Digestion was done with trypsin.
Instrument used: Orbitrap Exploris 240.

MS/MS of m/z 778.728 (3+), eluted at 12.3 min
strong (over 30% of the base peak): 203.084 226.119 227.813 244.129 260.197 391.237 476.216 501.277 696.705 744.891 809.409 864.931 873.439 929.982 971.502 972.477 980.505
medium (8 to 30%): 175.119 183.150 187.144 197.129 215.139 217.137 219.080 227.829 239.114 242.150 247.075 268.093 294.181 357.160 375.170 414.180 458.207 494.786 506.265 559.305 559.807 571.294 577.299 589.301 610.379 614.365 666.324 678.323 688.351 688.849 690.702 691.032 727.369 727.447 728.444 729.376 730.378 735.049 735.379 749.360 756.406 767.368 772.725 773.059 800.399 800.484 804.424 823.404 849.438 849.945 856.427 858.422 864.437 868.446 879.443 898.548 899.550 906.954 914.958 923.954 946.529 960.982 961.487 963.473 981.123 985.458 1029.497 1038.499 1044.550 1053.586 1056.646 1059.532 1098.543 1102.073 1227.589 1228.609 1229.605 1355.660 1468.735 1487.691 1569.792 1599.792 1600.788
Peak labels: 260.197 = y2 +LK, 391.237 = y3 +M, 506.265 = y4 +D, 577.299 = y5 +A, 494.786 = y9 2+, 559.305 = y10 2+ +E, 688.351 = y12 2+ +EE, 744.891 = y13 2+ +L, 809.409 = y14 2+ +E, 873.439 = y15 2+ +Q, 929.982 = y16 2+ +L, 980.505 = y17 2+ +T, 1044.550 = y18 2+ +K, 696.705 = y18 3+, 1102.073 = y19 2+ +D, 735.049 = y19 3+, 247.075 = b2 +MD, 375.170 = b3 +K, 476.216 = b4 +T, 589.301 = b5 +L, 879.443 = b15 2+, 914.958 = b16 2+ +A, 972.477 = b17 2+ +D, 1229.605 = y11-NH3, 1599.792 = y14-H2O, 1600.788 = y14-NH3, 800.399 = y14-H2O 2+, 864.437 = y15-H2O 2+, 864.931 = y15-NH3 2+, 971.502 = y17-H2O 2+, 357.160 = b3-H2O, 458.207 = b4-H2O, 571.294 = b5-H2O, 963.473 = b17-H2O 2+, 219.080 = a2, 772.725 = precursor-H2O 3+, 773.059 = precursor-NH3 3+, 187.144 = internal-TL-CO, 197.129 = internal-TL-H2O, 215.139 = internal-TL, 242.150 = internal-LQ, 244.129 = internal-DK, 559.807 = y10 2+ isotope, 688.849 = y12 2+ isotope
Call: MDKTLQELEEERAAIADMLK - almost certain, 99%
Mods: none
Molecular formula: C98H168N26O35S2
Calculated monoisotopic mass: 2333.1607 Da
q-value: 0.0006
Stretches of unproven order: R12-I15, L19-K20